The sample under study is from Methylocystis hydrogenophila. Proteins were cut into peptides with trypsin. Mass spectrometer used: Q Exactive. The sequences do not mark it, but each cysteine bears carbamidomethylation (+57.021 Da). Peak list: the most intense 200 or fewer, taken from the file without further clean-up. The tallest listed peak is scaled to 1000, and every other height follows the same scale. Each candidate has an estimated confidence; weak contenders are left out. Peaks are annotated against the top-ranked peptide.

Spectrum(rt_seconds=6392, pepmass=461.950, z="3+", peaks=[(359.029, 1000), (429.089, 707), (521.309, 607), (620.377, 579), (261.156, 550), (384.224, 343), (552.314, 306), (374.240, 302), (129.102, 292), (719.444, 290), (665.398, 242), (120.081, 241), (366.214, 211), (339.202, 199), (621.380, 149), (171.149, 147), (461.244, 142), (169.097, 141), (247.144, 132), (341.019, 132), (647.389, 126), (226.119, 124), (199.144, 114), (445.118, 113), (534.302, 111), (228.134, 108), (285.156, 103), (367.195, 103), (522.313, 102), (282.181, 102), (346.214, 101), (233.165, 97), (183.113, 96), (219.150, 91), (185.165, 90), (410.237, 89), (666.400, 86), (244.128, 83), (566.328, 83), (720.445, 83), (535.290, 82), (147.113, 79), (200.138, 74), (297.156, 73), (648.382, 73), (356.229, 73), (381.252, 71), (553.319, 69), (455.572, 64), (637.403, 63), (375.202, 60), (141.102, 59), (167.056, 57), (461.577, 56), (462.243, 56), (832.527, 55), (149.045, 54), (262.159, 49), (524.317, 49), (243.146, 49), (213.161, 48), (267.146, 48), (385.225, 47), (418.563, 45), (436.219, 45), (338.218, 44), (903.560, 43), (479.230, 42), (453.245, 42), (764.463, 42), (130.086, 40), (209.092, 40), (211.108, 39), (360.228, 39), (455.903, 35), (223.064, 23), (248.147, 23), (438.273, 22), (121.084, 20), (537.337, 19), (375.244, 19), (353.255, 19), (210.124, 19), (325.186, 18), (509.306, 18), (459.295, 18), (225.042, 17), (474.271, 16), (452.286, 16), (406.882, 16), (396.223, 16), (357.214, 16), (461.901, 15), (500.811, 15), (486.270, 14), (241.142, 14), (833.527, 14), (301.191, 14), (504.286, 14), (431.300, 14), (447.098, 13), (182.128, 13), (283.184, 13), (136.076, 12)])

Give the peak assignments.
147.113 → y1 +K
261.156 → y2 +N
374.240 → y3 +L
521.309 → y4 +F
620.377 → y5 +V
719.444 → y6 +V
360.228 → y6 2+
832.527 → y7 +L
903.560 → y8 +A
452.286 → y8 2+
500.811 → y9 2+ +P
228.134 → b2 +QV
285.156 → b3 +G
384.224 → b4 +V
552.314 → b6 +PA
665.398 → b7 +L
764.463 → b8 +V
129.102 → y1-H2O
130.086 → y1-NH3
243.146 → y2-H2O
244.128 → y2-NH3
356.229 → y3-H2O
357.214 → y3-NH3
504.286 → y4-NH3
210.124 → b2-H2O
211.108 → b2-NH3
267.146 → b3-H2O
366.214 → b4-H2O
367.195 → b4-NH3
534.302 → b6-H2O
535.290 → b6-NH3
647.389 → b7-H2O
200.138 → a2
524.317 → a6
637.403 → a7
141.102 → int PA-CO
169.097 → int PA
171.149 → int VV-CO
185.165 → int LV-CO
199.144 → int VV
213.161 → int LV
219.150 → int VF-CO
247.144 → int VF
282.181 → int PAL
325.186 → int GVPA
346.214 → int VVF
375.202 → int FLN
381.252 → int VPAL
459.295 → int LVVF
474.271 → int VFLN
120.081 → Imm-F
121.084 → Imm-F M+1
248.147 → int VF M+1
262.159 → y2 M+1
283.184 → int PAL M+1
375.244 → y3 M+1
385.225 → b4 M+1
522.313 → y4 M+1
553.319 → b6 M+1
621.380 → y5 M+1
666.400 → b7 M+1
720.445 → y6 M+1
833.527 → y7 M+1

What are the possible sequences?
QVGVPALVVFLNK
Posterior probability: 99%

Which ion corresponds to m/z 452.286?
m/z 452.286 corresponds to y8 2+, i.e. the last 8 residues (ALVVFLNK), charge 2+.

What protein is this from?
Elongation factor Tu (tuf_1, A0A9W6GUG1, Methylocystis echinoides), residues 125 to 137 (shared; other genes: 1).

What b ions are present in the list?
b2, b3, b4, b6, b7 and b8.